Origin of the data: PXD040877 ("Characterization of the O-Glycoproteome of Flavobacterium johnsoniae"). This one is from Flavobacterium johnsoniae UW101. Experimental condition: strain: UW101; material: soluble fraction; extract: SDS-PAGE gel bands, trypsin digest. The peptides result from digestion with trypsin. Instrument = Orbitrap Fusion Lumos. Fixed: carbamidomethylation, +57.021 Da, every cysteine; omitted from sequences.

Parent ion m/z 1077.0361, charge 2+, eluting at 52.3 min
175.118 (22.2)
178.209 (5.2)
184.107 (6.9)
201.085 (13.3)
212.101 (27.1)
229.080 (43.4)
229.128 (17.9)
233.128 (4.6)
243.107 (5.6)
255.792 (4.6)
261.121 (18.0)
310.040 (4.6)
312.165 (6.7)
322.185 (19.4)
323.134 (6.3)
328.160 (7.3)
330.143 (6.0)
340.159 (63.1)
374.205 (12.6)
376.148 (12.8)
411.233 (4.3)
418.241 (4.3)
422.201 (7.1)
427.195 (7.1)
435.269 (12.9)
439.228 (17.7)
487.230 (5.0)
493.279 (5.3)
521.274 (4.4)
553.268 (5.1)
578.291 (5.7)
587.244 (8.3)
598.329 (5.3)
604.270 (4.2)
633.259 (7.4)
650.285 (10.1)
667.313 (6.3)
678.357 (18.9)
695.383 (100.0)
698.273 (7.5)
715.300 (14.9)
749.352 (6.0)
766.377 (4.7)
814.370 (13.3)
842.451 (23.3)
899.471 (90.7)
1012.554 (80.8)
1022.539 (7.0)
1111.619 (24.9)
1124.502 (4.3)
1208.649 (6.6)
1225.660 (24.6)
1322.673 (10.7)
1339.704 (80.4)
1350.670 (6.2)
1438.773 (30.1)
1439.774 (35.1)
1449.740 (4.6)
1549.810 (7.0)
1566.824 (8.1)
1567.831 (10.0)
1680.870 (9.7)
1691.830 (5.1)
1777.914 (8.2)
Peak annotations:
y1: 175.12
internal PN-CO: 184.11
a2: 201.09
internal PN: 212.10
b2: 229.08
internal PY-CO: 233.13
internal NQ: 243.11
internal PY: 261.12
y2: 322.19
internal VNN: 328.16
internal PNQ: 340.16
internal PYI: 374.21
b3: 376.15
y3-NH3: 418.24
y3: 435.27
internal PNQV: 439.23
internal FPNQ: 487.23
internal FPYI: 521.27
internal PNQVN: 553.27
b5: 587.24
y4: 598.33
internal PNQVNN: 667.31
y5-NH3: 678.36
y5: 695.38
b6-NH3: 698.27
b6: 715.30
b7: 814.37
y6: 842.45
y7: 899.47
y8: 1012.55
y9: 1111.62
b10-NH3: 1124.50
y10-NH3: 1208.65
y10: 1225.66
y11-NH3: 1322.67
y11: 1339.70
y12: 1438.77
y12 M+1: 1439.77
y13-NH3: 1549.81
y13: 1566.82
y13 M+1: 1567.83
y14: 1680.87
y15: 1777.91
Peptide matches: {"[Delta:H(2)C(2)]-SDFPNQVNNVLGFPYIFR": "80%", "none of these": "20%"}
Measured neutral mass: 2152.058 Da